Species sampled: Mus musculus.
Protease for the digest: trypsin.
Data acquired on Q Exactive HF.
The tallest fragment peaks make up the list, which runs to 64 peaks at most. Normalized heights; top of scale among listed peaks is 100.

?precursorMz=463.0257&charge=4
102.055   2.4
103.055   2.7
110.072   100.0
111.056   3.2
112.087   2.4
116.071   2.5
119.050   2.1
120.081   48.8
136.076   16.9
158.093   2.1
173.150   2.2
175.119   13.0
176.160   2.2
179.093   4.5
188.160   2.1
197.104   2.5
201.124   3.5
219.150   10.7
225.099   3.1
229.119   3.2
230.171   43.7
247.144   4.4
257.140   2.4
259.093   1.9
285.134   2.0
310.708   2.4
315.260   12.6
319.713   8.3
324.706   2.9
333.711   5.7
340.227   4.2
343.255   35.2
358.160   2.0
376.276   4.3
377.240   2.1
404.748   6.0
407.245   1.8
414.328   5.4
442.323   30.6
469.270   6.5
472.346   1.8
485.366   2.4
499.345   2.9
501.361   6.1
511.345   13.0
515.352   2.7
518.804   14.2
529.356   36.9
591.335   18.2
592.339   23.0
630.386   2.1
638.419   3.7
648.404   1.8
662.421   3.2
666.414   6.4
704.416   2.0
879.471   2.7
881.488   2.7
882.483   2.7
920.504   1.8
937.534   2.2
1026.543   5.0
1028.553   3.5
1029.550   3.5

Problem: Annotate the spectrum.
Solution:
175.119: y1
340.227: y3 2+
404.748: y4 2+
937.534: y5
469.270: y5 2+
518.804: y6 2+
592.339: y7 2+
343.255: b1
442.323: b2
529.356: b3
666.414: b4
333.711: b4 2+
407.245: b5 2+
158.093: y1-NH3
515.352: y2-NH3
662.421: y3-NH3
920.504: y5-NH3
511.345: b3-H2O
648.404: b4-H2O
324.706: b4-H2O 2+
315.260: a1
414.328: a2
501.361: a3
638.419: a4
197.104: internal SH-CO
201.124: internal VE-CO
219.150: internal FV-CO
225.099: internal SH
229.119: internal VE
247.144: internal FV
257.140: internal HF-CO
259.093: internal EE
285.134: internal HF
358.160: internal VEE
102.055: E immonium
110.072: H immonium
112.087: R-NH3 immonium
120.081: F immonium
230.171: cleaved tag

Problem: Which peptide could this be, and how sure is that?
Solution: (tmt)-LVSHFVEEFK(tmt)R
Probability correct: 99%

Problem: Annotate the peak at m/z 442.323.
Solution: The identity of the m/z 442.323 peak is b2: the first 2 residues (LV), charge 1+.

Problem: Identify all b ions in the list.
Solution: b1, b2, b3, b4 and b5.